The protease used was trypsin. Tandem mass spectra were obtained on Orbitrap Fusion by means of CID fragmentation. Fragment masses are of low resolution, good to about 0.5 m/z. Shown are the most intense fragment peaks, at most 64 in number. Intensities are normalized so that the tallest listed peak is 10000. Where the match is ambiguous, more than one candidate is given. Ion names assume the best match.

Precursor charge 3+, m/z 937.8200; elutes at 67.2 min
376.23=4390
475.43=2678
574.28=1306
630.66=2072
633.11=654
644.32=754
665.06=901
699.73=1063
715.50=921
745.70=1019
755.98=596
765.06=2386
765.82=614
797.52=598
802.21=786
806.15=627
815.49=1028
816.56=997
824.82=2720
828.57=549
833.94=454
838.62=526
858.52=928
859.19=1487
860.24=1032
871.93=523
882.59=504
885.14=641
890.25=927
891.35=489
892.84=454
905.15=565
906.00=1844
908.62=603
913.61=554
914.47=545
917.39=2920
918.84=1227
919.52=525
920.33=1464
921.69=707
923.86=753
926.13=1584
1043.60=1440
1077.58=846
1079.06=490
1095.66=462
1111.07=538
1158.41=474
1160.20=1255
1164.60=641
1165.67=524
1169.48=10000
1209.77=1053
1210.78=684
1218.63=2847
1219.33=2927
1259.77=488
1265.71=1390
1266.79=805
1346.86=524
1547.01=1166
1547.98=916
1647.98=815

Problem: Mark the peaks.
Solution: 376.23 (y1+); 475.43 (y2+); 574.28 (y3+); 745.70 (y5+); 917.39 (y7+); 1077.58 (y8+); 1164.60 (y9+); 1265.71 (y10+); 885.14 (y15++); 699.73 (y18+++); 644.32 (b4+); 715.50 (b5+); 1043.60 (b8+); 1259.77 (b10+); 630.66 (b10++); 1346.86 (b11+); 1547.01 (b13+); 1647.98 (b14+); 824.82 (b14++); 1169.48 (b21++); 1218.63 (b22++); 665.06 (b11-H2O++); 765.06 (b13-H2O++); 815.49 (b14-H2O++); 859.19 (b15-H2O++); 1160.20 (b21-H2O++); 1209.77 (b22-H2O++); 1165.67 (y9+ M+1); 1266.79 (y10+ M+1); 1547.98 (b13+ M+1)

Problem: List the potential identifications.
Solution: (+229.16)-ITAEATGK(+42.01)DTSSITSC(+57.02)GDGNVVK(+229.16)
Estimated confidence: confident

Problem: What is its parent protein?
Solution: Nuclear receptor coactivator 3 (NCOA3, Q9Y6Q9), residues 701 to 723.

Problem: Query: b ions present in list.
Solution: b4, b5, b8, b10, b11, b13, b14, b21 and b22.